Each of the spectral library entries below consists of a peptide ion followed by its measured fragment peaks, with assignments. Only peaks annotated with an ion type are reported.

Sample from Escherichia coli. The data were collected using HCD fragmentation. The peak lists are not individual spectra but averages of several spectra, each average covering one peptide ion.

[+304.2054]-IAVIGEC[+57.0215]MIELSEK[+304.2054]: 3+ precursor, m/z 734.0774
102.056(43%) E immonium
104.054(86%) M immonium
133.044(45%) C(cam) immonium
187.072(18%) GE internal
215.140(25%) IE-CO internal
217.137(25%) MI-CO internal
243.135(26%) IE internal
245.131(15%) MI internal
305.211(41%) intact tag
347.104(14%) GEC[+57.0215] internal
418.296(54%) b1
451.318(100%) y1
489.333(49%) b2
580.361(35%) y2
588.403(85%) b3
667.395(71%) y3
701.488(59%) b4
758.508(21%) b5
780.480(35%) y4
887.553(43%) b6
909.523(31%) y5
1047.586(53%) b7
1178.626(37%) b8
Conf.: high, 99%

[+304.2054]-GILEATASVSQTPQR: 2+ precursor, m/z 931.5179
175.120(32%) y1
226.121(6%) PQ internal
305.210(25%) intact tag
362.233(100%) b1
383.207(29%) y3-NH3
400.232(15%) y3
447.323(37%) a2
475.318(70%) b2
588.403(28%) b3
716.375(14%) y6
717.455(25%) b4
788.481(15%) b5
815.447(5%) y7
902.467(7%) y8
923.017(6%) prec-NH3++
973.503(6%) y9
1074.557(19%) y10
1145.603(32%) y11
1274.640(30%) y12
1387.733(35%) y13
1388.726(36%) y13 13C
1389.708(15%) y13 13C2
1500.811(6%) y14
1501.806(6%) y14 13C
Conf.: high, 99%